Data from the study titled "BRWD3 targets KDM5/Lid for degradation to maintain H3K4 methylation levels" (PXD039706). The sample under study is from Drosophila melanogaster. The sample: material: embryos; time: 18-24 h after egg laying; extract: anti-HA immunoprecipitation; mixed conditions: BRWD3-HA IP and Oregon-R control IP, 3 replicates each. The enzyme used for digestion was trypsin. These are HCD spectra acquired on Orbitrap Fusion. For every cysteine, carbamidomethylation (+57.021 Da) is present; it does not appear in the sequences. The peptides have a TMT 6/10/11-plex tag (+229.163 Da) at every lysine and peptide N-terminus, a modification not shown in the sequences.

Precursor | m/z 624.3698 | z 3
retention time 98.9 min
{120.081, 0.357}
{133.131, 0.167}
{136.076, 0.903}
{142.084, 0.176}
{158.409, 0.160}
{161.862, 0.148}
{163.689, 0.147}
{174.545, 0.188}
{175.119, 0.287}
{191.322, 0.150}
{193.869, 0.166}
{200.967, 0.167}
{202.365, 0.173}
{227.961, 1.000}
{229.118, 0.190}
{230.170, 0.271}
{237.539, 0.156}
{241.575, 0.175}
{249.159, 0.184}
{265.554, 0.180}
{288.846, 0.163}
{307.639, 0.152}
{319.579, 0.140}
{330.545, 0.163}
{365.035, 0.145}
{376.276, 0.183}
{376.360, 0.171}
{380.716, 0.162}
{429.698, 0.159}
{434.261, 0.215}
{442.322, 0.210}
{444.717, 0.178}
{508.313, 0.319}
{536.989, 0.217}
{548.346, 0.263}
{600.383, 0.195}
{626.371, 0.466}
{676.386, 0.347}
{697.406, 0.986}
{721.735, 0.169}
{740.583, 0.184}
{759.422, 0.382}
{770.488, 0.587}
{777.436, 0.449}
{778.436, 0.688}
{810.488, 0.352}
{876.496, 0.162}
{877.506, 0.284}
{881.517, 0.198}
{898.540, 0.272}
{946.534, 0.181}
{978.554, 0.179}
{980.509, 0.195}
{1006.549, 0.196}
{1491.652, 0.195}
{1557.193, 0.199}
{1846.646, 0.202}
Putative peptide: EGPLALYQGIGAALLR
Estimated probability: 90%
Theoretical neutral mass: 1870.0879 Da; Precursor error: -0.2 ppm; Explained intensity: 30%; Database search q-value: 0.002; Protein match: Mitochondrial 2-oxoglutarate/malate carrier protein (Dmel\CG1907, Q9VAJ9); Protein positions: 71-86; Organism: Drosophila melanogaster; Precursor neutral mass: 1870.088 Da; Order taken from the database: E1-L4, G9-I10, G11-L15
Assigned peaks:
136.076 Imm-Y
175.119 y1
230.170 cleaved tag
600.383 y6
626.371 b4
697.406 b5
770.488 y8
810.488 b6
881.517 y9-NH3
898.540 y9